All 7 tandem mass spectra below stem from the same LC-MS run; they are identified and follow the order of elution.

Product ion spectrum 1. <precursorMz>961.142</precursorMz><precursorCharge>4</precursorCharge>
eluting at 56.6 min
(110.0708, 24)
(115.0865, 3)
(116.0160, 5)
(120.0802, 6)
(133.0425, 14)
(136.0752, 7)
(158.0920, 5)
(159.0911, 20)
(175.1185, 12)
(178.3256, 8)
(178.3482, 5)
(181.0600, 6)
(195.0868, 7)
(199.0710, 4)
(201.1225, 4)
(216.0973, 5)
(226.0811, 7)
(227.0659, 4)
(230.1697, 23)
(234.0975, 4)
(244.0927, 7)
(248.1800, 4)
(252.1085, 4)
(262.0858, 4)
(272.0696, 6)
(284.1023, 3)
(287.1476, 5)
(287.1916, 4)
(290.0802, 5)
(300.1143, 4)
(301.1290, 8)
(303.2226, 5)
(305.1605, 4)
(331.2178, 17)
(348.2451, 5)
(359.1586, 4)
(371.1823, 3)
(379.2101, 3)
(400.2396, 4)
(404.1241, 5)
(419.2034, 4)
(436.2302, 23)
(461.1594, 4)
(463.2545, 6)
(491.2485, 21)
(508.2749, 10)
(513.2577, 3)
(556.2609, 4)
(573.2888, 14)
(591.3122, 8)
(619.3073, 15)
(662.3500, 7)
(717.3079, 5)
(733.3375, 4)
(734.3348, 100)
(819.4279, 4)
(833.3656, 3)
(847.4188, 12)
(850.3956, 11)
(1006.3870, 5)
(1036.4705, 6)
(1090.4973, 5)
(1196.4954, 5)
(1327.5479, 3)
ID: [TMT6plex]-TC[Carbamidomethyl]QDINEC[Carbamidomethyl]ETTNEC[Carbamidomethyl]REDEMC[Carbamidomethyl]WNYHGGFR as its M+1 isotope [good]
Observed mass: 3840.539 Da (M+1 peak)
Ions assigned:
734.3348  b4
110.0708  imm H
230.1697  cleaved tag
436.2302  y4
491.2485  b2
159.0911  imm W
331.2178  b1
619.3073  b3
133.0425  imm C(cam)
573.2888  y5
847.4188  b5
175.1185  y1
850.3956  y7
301.1290  int(WN)
591.3122  a3
244.0927  int(QD)
136.0752  imm Y
195.0868  int(HG)
120.0802  imm F
463.2545  a2
1036.4705  y8
272.0696  int(EC[Carbamidomethyl]-H2O)
290.0802  int(EC[Carbamidomethyl])
1090.4973  b7
216.0973  int(TN)
287.1476  y5++
404.1241  int(C[Carbamidomethyl]QD)
1196.4954  y9
158.0920  y1-NH3
303.2226  a1
717.3079  b4-NH3
556.2609  y5-NH3
305.1605  y2-NH3
461.1594  int(C[Carbamidomethyl]WN)
252.1085  int(HGG)
819.4279  a5
262.0858  int(EC[Carbamidomethyl]-CO)
419.2034  y4-NH3
833.3656  y7-NH3
379.2101  y3
1327.5479  y10

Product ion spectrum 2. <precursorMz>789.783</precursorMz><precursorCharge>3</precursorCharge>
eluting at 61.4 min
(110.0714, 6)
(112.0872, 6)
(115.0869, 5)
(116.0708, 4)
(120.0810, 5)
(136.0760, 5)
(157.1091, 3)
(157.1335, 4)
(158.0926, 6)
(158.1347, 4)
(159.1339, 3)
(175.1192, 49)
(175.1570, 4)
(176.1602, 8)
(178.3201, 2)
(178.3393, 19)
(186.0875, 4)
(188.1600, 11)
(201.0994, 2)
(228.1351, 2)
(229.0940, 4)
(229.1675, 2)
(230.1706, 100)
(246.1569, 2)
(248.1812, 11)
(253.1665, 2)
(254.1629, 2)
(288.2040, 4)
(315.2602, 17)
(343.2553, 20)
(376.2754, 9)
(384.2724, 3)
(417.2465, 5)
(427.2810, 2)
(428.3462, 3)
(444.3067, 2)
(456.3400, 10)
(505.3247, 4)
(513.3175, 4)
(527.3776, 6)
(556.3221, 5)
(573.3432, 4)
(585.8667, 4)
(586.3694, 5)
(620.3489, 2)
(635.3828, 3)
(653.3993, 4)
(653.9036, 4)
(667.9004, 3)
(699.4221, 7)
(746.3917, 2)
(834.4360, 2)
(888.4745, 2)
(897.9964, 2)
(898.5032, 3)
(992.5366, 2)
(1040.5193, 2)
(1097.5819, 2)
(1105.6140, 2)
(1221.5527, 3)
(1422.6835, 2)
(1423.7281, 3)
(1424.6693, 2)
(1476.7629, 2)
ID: [TMT6plex]-ILAGDK[TMT6plex]NYITMDELRR as its M+1 isotope [firm]
Observed mass: 2366.327 Da (M+1 peak)
Ions assigned:
230.1706  cleaved tag
175.1192  y1
343.2553  b1
315.2602  a1
456.3400  b2
699.4221  b5
112.0872  imm R-NH3
158.0926  y1-NH3
527.3776  b3
556.3221  y4-NH3
136.0760  imm Y
586.3694  b7++ M+1
585.8667  b7++
573.3432  y4
157.1091  y1-H2O
428.3462  a2
444.3067  y3
427.2810  y3-NH3

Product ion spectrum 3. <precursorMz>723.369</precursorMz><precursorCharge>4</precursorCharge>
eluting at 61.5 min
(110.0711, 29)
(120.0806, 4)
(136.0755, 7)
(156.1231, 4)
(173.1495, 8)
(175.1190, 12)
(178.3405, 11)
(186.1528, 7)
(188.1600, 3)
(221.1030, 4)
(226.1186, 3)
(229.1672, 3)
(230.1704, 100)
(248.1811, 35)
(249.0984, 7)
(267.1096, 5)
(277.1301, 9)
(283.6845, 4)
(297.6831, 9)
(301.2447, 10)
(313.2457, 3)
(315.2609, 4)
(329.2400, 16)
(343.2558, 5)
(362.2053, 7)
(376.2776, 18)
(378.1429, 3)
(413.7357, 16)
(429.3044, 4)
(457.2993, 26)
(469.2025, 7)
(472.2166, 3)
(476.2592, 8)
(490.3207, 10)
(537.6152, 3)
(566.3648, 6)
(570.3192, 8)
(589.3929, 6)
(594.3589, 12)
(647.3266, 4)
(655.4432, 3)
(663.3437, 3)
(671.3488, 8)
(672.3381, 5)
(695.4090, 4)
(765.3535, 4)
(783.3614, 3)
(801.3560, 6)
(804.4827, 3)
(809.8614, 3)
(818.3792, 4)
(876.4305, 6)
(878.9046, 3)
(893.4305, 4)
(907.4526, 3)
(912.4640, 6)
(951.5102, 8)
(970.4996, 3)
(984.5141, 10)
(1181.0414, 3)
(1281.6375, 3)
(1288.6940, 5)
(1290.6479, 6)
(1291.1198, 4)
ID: [TMT6plex]-VQHELDEAEERADIAESQVNK[TMT6plex] plus a sodium ion in place of a proton (+21.982 Da), site not determined [good]
Observed mass: 2889.447 Da
Ions assigned:
230.1704  cleaved tag
110.0711  imm H
457.2993  b2
376.2776  y1
329.2400  b1
594.3589  b3
490.3207  y2
301.2447  a1
297.6831  b3++
951.5102  b6
476.2592  b6++
570.3192  y8++
362.2053  b4++
876.4305  b13++
566.3648  a3
589.3929  y3
429.3044  a2
647.3266  y15+++
472.2166  int(ERAD)
804.4827  y5
663.3437  y10++
537.6152  y12+++

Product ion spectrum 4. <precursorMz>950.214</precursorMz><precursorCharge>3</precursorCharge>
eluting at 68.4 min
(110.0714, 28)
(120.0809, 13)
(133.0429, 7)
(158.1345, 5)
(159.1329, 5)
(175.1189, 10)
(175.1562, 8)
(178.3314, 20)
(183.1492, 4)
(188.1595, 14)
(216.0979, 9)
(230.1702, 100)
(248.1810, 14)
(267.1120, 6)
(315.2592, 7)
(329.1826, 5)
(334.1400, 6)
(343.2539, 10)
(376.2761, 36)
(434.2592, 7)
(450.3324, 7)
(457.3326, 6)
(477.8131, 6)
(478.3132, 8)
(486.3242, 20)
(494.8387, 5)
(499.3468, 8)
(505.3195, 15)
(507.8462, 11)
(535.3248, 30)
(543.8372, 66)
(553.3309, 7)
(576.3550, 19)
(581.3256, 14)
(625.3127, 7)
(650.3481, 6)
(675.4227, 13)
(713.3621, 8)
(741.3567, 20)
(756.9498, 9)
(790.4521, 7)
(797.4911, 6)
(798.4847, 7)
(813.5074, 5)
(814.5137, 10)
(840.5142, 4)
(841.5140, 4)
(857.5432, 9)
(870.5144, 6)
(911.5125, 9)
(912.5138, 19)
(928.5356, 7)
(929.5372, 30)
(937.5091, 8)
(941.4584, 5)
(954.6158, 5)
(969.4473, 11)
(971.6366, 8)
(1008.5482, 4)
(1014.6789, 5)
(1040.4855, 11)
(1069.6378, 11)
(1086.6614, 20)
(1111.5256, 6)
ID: [TMT6plex]-LRK[TMT6plex]DDPLTNLNTAFDVAEK[TMT6plex] as its M+1 isotope [good]; alternatively [TMT6plex]-LRK[TMT6plex]DDPLTN[Deamidated]LNTAFDVAEK[TMT6plex] [speculative]
Observed mass: 2847.620 Da (M+1 peak)
Ions assigned, assuming the first:
230.1702  cleaved tag
543.8372  b5++
376.2761  y1
535.3248  b5-NH3++
1086.6614  b5
486.3242  b4++
576.3550  y3
505.3195  y2
675.4227  y4
120.0809  imm F
1069.6378  b5-NH3
343.2539  b1
971.6366  b4
478.3132  b4-NH3++ M+1
499.3468  b2
937.5091  y6
790.4521  y5
315.2592  a1
477.8131  b4-NH3++
334.1400  int(AFD)
954.6158  b4-NH3
329.1826  int(LTN)
1008.5482  y7

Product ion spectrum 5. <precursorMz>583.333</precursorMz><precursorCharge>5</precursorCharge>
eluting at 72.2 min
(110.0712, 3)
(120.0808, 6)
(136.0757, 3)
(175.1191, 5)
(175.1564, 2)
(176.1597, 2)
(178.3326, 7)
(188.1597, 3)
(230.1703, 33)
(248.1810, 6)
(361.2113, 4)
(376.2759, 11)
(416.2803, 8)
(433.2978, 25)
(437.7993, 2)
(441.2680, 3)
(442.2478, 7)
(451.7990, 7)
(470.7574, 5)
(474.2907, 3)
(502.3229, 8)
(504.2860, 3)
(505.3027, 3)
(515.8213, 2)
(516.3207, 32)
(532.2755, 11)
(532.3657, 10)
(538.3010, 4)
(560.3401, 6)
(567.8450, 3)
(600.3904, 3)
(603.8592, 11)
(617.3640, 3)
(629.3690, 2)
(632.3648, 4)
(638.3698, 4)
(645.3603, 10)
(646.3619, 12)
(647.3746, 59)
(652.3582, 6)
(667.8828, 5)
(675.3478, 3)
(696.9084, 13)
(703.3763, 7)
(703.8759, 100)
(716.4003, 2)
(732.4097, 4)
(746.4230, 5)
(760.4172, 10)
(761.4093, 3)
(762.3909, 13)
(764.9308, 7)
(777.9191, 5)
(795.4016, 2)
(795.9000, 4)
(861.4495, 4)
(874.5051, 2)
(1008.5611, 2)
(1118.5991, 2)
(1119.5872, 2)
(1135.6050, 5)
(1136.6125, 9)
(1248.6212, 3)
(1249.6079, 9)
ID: [TMT6plex]-MLK[TMT6plex]AEMEDLVSSK[TMT6plex]DDVGK[TMT6plex] as its M+1 isotope [firm]
Observed mass: 2911.629 Da (M+1 peak)
Ions assigned:
703.8759  b8++
647.3746  y8++
230.1703  cleaved tag
516.3207  b5++
433.2978  y2
696.9084  y9++
646.3619  b7++
376.2759  y1
603.8592  y7++
760.4172  b9++
532.3657  y3
416.2803  b3++
451.7990  b4++
560.3401  y6++
361.2113  b1
638.3698  y8-H2O++
474.2907  b2
675.3478  int(SK[TMT6plex]DD)

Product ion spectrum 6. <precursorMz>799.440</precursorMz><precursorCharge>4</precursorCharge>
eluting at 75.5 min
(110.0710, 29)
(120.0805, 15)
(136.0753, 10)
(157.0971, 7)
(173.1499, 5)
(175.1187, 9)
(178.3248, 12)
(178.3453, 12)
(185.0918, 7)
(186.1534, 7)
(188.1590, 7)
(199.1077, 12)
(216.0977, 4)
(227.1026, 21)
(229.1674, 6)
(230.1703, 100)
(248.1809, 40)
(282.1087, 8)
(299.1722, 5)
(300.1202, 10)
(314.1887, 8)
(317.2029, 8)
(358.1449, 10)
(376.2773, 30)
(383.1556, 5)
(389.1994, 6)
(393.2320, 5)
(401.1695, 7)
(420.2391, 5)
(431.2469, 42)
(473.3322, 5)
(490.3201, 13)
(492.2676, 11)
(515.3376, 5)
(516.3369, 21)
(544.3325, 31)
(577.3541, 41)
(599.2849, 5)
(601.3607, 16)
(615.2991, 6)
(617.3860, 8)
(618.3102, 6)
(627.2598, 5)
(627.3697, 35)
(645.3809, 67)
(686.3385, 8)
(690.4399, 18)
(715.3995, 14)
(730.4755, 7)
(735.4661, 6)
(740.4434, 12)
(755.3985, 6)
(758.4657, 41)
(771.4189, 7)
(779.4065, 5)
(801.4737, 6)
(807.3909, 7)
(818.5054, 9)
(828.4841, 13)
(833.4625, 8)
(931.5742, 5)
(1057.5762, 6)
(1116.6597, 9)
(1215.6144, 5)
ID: [TMT6plex]-SNITIPSDTPEMLQAHINALQISNK[TMT6plex] as its M+1 isotope [firm]
Observed mass: 3193.731 Da (M+1 peak)
Ions assigned:
230.1703  cleaved tag
645.3809  b4
431.2469  b2
758.4657  b5
577.3541  y3
627.3697  b4-H2O
544.3325  b3
376.2773  y1
110.0710  imm H
516.3369  a3
227.1026  int(PE)
690.4399  y4
490.3201  y2
199.1077  int(TP)
740.4434  b5-H2O
300.1202  int(PSD)
358.1449  int(PEM)
1116.6597  y8
818.5054  y5
617.3860  a4
317.2029  b1
282.1087  int(PSD-H2O)
157.0971  int(PS-CO)
185.0918  int(PS)
401.1695  int(PSDT)
1057.5762  b8
801.4737  y5-NH3
299.1722  int(INA)
599.2849  int(PEMLQ)
931.5742  y6

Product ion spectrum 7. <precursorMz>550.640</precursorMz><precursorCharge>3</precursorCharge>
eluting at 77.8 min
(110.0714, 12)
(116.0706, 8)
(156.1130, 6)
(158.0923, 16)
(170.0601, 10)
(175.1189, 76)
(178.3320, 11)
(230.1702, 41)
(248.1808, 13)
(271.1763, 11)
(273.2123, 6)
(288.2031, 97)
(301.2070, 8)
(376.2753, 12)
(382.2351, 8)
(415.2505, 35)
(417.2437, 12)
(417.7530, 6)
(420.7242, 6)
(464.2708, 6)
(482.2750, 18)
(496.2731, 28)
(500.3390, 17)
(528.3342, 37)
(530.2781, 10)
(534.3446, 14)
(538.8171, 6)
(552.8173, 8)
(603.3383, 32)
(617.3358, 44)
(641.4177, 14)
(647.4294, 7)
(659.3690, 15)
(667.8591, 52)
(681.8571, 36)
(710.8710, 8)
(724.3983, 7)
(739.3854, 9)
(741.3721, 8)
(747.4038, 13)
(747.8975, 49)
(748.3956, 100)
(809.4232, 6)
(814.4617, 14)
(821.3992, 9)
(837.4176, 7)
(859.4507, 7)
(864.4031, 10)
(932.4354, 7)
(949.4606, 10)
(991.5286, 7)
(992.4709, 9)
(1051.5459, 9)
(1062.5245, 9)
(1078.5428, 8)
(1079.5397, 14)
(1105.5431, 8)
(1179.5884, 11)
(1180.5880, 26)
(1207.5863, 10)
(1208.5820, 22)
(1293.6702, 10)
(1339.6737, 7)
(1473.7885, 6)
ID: [TMT6plex]-ANLLQAEIEELR and a sodium ion in place of a proton (+21.982 Da), position not fixed by the fragments [good]
Observed mass: 1648.898 Da
Ions assigned:
288.2031  y2
175.1189  y1
230.1702  cleaved tag
528.3342  b3
415.2505  b2
500.3390  a3
158.0923  y1-NH3
659.3690  y5
641.4177  b4
417.2437  y3
271.1763  y2-NH3
864.4031  y7-NH3
992.4709  y8-NH3
1105.5431  y9-NH3
301.2070  b1
991.5286  b7
273.2123  a1

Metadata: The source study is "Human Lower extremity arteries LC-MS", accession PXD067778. The biological material was derived from Homo sapiens. Conditions of this sample: material: lower extremity artery. Digestion enzyme: trypsin. Fragmentation by HCD; spectra measured on TripleTOF 5600.